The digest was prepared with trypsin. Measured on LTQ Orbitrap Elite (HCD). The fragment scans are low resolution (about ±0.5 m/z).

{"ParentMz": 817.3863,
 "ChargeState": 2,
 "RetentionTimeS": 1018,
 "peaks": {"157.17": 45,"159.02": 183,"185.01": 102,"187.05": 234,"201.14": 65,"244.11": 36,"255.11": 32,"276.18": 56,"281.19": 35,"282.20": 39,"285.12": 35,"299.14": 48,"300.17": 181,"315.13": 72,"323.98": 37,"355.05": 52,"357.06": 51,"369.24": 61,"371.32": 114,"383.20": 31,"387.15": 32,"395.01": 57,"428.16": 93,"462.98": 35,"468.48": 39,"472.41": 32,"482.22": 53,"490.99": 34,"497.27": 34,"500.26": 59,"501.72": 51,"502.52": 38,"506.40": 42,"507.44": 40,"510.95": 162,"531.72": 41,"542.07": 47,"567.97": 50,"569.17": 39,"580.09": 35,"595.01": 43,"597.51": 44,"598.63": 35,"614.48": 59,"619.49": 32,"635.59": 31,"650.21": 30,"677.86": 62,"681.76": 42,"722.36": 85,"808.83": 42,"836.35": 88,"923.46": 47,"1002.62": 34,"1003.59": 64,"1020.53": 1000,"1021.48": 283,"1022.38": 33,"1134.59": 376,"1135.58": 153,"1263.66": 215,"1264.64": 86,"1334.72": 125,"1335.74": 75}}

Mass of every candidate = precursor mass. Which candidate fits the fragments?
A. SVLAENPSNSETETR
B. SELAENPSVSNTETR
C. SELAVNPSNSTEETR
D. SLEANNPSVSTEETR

Answer: A
Series b and y, matched ions: 17 for A, 2 for B, 11 for C and 4 for D.

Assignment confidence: high, 99%
Marked peaks: 157.17 = y1-H2O, 159.02 = a2, 187.05 = b2, 276.18 = y2, 282.20 = b3-H2O, 300.17 = b3, 371.32 = b4, 472.41 = a5, 482.22 = b5-H2O, 500.26 = b5, 506.40 = y4, 510.95 = y9^2+, 567.97 = y10^2+, 597.51 = b6-NH3, 614.48 = b6, 722.36 = y6, 836.35 = y7, 923.46 = y8, 1002.62 = y9-H2O, 1003.59 = y9-NH3, 1020.53 = y9, 1021.48 = y9 isotope, 1134.59 = y10, 1135.58 = y10 isotope, 1263.66 = y11, 1264.64 = y11 isotope, 1334.72 = y12, 1335.74 = y12 isotope